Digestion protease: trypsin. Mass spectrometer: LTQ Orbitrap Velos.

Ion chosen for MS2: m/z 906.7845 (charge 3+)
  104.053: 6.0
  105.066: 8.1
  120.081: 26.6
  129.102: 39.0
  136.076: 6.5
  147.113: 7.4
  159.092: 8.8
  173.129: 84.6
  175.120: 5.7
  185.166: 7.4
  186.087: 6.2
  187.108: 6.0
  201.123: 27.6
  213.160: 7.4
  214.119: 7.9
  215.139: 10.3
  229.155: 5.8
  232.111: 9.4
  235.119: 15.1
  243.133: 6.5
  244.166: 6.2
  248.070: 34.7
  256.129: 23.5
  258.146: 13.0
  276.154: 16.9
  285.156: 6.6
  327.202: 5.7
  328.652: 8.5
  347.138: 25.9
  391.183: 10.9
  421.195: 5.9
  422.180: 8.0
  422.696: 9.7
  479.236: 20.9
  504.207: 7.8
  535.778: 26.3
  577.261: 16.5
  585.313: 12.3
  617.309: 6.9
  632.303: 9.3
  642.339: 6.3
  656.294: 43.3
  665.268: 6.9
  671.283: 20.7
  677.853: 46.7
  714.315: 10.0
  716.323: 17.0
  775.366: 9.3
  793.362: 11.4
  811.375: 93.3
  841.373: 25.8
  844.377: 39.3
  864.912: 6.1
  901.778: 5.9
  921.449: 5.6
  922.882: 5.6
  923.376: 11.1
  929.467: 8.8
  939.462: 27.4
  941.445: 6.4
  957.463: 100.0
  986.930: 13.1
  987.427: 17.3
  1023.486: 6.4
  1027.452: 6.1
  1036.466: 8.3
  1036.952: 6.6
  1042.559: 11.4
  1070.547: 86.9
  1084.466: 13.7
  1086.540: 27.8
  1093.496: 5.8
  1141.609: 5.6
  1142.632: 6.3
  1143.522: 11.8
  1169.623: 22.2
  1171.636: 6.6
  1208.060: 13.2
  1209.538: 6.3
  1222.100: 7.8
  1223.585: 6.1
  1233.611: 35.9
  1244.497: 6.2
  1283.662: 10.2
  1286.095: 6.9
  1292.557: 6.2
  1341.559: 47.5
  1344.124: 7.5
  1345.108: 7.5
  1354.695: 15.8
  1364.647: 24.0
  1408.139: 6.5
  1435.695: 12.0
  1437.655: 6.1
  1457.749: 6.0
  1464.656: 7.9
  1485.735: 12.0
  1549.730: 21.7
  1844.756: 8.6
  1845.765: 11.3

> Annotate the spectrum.
b9 at 957.463, y6 at 811.375, b10 at 1070.547, b13 2+ at 677.853, b8 at 844.377, y1-H2O at 129.102, y9 at 1233.611, y8 at 1086.540, y7 at 939.462, imm F at 120.081, b10 2+ at 535.778, y10 at 1364.647, b11 at 1169.623, y12 at 1549.730, b9 2+ at 479.236, b6 at 716.323, y2 at 276.154, y4 at 577.261, b13 at 1354.695, internal-PH at 235.119, y2-H2O at 258.146, b11 2+ at 585.313, b14 at 1485.735, y11 at 1435.695, a10 at 1042.559, y6-H2O at 793.362, y3 at 391.183, b12 at 1283.662, y5 at 714.315, b8 2+ at 422.696, y12 2+ at 775.366, imm W at 159.092, y15-NH3 2+ at 929.467, internal-VN at 214.119, b21 2+ at 1222.100, internal-LV-CO at 185.166, internal-LV at 213.160, y1 at 147.113, y9 2+ at 617.309, internal-PHWDE at 665.268, internal-VNA at 285.156, b12 2+ at 642.339, internal-NA at 186.087, a2 at 187.108, a14 at 1457.749, imm M at 104.053, internal-LVN at 327.202, y7-H2O at 921.449

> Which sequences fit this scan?
DVERTDGALLVNAMFFKPHWDEK
Est. probability: 99%